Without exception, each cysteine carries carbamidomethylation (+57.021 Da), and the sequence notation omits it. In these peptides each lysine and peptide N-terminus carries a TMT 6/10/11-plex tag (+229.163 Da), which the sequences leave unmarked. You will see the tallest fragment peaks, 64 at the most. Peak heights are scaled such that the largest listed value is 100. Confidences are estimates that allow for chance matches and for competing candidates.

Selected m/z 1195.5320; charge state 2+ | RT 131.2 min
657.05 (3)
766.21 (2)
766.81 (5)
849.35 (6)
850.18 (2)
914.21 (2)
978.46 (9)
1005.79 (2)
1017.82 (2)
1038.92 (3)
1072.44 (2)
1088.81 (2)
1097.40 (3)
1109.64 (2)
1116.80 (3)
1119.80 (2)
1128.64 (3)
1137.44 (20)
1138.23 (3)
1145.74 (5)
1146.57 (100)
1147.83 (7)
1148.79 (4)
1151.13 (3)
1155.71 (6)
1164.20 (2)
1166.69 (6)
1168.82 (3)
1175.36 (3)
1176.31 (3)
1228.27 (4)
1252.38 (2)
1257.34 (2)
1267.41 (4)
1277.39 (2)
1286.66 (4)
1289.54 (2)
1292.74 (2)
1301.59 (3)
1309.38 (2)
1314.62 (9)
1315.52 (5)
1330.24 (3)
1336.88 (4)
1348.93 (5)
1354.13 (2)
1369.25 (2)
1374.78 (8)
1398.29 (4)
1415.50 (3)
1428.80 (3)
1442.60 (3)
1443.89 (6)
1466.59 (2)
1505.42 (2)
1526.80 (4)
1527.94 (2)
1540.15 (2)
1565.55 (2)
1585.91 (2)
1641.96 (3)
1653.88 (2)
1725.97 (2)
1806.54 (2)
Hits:
- NSGYDT(+79.97)EPEIIEETNVDR (prob. 0.90)
Molecular formula: C94[13C]4H154N24[15N]O42P
Error: -1.3 ppm
Explained intensity: 48%
Cleavages seen: 2 of 17
Measured neutral mass: 2389.049 Da
Order not fixed by the main ion series: N1-T6, P8-R18
Labelled peaks: parent-H3PO4²⁺ 1146.57; y(11) 1314.62; b(7)-H3PO4 978.46; b(6)-H3PO4 849.35; b(8)-H2O 1155.71; y(12) 1443.89; a(8) 1145.74; y(11)+i 1315.52; y(13)-H3PO4 1526.80; y(14)-H3PO4 1641.96; b(6)-H3PO4+i 850.18; y(13)-H3PO4+i 1527.94

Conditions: Sample: Mus musculus. Experimental condition: material: striatum; treatment: L-DOPA; extract: phosphopeptide enrichment (Fe-NTA). Proteins were proteolysed with trypsin. Fragmentation was carried out by CID, with Orbitrap Fusion as the instrument. The fragment scans are low resolution (about ±0.5 m/z).